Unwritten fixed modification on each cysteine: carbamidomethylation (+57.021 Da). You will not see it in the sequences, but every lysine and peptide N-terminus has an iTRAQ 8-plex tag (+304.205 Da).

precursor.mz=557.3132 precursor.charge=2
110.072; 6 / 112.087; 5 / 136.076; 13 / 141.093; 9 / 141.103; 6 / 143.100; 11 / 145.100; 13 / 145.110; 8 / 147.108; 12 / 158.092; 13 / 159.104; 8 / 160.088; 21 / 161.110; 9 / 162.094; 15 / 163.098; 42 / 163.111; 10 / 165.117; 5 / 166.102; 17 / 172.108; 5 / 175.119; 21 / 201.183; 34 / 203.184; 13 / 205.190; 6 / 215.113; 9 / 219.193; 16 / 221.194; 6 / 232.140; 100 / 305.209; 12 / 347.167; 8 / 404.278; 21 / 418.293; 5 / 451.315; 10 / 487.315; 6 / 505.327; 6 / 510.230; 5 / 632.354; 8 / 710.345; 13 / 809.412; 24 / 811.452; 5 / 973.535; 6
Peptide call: VTVYDGR (99%)
Modifications: only the fixed ones
Formula: C42[13C]7H80N13[15N]O15
Monoisotopic mass: 1112.6133 Da
Error: -1.3 ppm
Matched intensity: 39%
Bond coverage: 6 of 6
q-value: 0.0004
Taxon: Microcystis aeruginosa
Neutral mass: 1112.612 Da
Residues whose order the peaks leave open: none
Explained peaks: {"112.087": "imm. R-17", "136.076": "imm. Y", "158.092": "y1-17", "175.119": "y1", "215.113": "y2-17", "232.140": "y2", "347.167": "y3", "404.278": "b1", "487.315": "b2-18", "505.327": "b2", "510.230": "y4", "710.345": "y6"}

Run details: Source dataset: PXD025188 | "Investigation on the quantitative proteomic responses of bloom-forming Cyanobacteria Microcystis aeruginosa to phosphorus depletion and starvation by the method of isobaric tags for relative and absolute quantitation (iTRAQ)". The sample was sourced from Microcystis aeruginosa. The sample: strain: FACHB-905; material: cells; medium: BG-11 with varied phosphorus; time: 7 days; mixed conditions: phosphorus 5.4 mg/L (2 replicates), 0.054 mg/L (3 replicates), 0 mg/L (3 replicates); fraction: SCX fraction 5. Protease used: trypsin. Note that the data were acquired on Q Exactive HF with HCD fragmentation.